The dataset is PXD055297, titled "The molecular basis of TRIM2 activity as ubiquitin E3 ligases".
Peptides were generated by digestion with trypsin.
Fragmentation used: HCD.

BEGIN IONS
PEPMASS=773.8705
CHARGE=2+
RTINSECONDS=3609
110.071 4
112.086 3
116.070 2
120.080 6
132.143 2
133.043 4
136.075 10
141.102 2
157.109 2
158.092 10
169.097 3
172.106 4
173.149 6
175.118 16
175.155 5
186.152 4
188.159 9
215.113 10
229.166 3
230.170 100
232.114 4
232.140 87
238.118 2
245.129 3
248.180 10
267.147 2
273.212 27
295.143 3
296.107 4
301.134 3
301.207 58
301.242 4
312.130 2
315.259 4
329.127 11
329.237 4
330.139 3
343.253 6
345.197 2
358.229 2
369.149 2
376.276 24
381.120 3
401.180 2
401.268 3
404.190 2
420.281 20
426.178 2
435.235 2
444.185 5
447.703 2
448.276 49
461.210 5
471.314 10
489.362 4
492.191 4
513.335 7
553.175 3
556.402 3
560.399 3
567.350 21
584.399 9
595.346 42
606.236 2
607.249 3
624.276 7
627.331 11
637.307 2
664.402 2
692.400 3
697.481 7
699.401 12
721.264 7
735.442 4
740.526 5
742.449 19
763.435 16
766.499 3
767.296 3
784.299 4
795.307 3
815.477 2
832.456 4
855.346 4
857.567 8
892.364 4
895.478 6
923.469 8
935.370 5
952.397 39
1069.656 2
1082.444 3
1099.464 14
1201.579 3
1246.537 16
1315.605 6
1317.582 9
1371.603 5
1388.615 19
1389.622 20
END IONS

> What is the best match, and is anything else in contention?
[+229.1629]-AFFPAC[+57.0215]YGGDGR 0.99

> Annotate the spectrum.
y1	175.118
y2	232.140
y4	404.190
y5	461.210
y6	624.276
y7	784.299
y8	855.346
y9	952.397
y10	1099.464
y11	1246.537
b1	301.207
b2	448.276
b3	595.346
b4	692.400
b5	763.435
b6	923.469
b10	1315.605
y1-H2O	157.109
y1-NH3	158.092
y2-NH3	215.113
y3-NH3	330.139
y5-NH3	444.185
y6-NH3	607.249
y9-NH3	935.370
y10-NH3	1082.444
a1	273.212
a2	420.281
a3	567.350
a4	664.402
a5	735.442
a6	895.478
internal-PA-CO	141.102
internal-PA	169.097
internal-FP	245.129
internal-FF	295.143
internal-PAC[+57.0215]	329.127
internal-PAC[+57.0215]Y	492.191
internal-PAC[+57.0215]YGG	606.236
imm(R-NH3)	112.086
imm(F)	120.080
imm(C(cam))	133.043
imm(Y)	136.075
whole tag	230.170